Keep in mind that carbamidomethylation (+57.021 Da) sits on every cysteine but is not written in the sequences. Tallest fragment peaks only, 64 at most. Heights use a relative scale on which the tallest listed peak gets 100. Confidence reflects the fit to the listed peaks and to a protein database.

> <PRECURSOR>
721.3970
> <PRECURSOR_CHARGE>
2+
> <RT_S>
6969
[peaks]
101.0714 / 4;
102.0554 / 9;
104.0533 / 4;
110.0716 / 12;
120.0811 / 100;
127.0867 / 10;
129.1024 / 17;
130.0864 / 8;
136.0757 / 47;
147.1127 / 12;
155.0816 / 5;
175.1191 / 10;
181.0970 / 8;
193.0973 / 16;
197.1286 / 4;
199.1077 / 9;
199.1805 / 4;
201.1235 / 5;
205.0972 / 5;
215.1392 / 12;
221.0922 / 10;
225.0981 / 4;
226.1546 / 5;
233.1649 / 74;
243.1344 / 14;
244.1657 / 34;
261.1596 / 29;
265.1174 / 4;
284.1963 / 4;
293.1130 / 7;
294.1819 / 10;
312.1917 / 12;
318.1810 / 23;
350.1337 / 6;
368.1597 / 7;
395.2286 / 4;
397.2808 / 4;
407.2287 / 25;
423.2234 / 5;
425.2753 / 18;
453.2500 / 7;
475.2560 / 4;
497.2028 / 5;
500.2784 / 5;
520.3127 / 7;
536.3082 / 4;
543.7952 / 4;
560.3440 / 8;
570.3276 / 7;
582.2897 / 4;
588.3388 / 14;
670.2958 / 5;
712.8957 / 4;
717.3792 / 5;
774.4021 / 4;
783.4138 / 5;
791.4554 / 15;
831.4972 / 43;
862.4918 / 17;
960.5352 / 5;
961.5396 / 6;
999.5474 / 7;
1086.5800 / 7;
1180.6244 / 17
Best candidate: LFGYEPTILYPK via the M+1 peak (confidence 90%)
Modifications: none
Explained intensity: 75%
Observed mass: 1440.779 Da (M+1 peak)
Residues the ladder does not order: L1-F2, P6-I8
Peak assignments: 102.0554 is imm E | 120.0811 is imm F | 129.1024 is y(1)-H2O | 130.0864 is y(1)-NH3 | 136.0757 is imm Y | 147.1127 is y(1) | 181.0970 is int(PT-H2O) | 193.0973 is int(GY-CO) | 197.1286 is int(TI-H2O) | 199.1077 is int(PT) | 205.0972 is int(FG) | 215.1392 is int(TI) | 221.0922 is int(GY) | 226.1546 is y(2)-H2O | 233.1649 is a(2) | 244.1657 is y(2) | 261.1596 is b(2) | 265.1174 is int(YE-CO) | 293.1130 is int(YE) | 294.1819 is int(PTI-H2O) | 312.1917 is int(PTI) | 318.1810 is b(3) | 350.1337 is int(GYE) | 368.1597 is int(FGY) | 407.2287 is y(3) | 425.2753 is int(PTIL) | 497.2028 is int(FGYE) | 520.3127 is y(4) | 588.3388 is int(PTILY) | 831.4972 is y(7) | 960.5352 is y(8) | 961.5396 is y(8) isotope | 1180.6244 is y(10)
Likely also present: ELLSHAGFWLLR, 2+, precursor 721.40. Ions: 175.1191 is y(1) | 243.1344 is b(2) | 791.4554 is y(6) | 862.4918 is y(7) | 999.5474 is y(8) | 1086.5800 is y(9)

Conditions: Sample organism: Dicentrarchus labrax. Sample conditions: material: liver; time: 85 days of feeding. The protease used was trypsin. The spectra were recorded on Q Exactive.